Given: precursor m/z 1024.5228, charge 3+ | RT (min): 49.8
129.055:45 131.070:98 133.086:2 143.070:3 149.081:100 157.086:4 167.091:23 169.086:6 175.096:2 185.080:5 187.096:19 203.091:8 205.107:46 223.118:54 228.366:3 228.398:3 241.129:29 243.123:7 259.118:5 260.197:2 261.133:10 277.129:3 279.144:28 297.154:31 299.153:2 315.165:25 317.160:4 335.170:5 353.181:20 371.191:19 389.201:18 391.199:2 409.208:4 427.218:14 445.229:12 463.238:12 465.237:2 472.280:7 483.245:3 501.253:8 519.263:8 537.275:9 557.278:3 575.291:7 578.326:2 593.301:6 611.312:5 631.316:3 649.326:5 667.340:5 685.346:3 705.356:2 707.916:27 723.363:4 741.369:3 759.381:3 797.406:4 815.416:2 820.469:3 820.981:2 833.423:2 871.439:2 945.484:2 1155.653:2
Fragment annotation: y5 at 611.312, y12^2+ at 631.316, b7 at 685.346, b9 +AD at 871.439, b15^2+ at 741.369, y5-H2O at 593.301, y5-H2O^2+ at 297.154, b7-H2O at 667.340
Top candidate: QVPGFGVADALGNRVGEAAHALGNTGHEIGR via the M+1 peak, probability 60%
Measured neutral mass: 3070.547 Da (M+1 peak)

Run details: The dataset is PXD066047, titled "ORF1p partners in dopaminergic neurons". The study covers Homo sapiens and Mus musculus. The sample: material: differentiated dopaminergic neurons. The protease here was trypsin. Spectra were acquired by HCD fragmentation; the instrument was Orbitrap Exploris 480.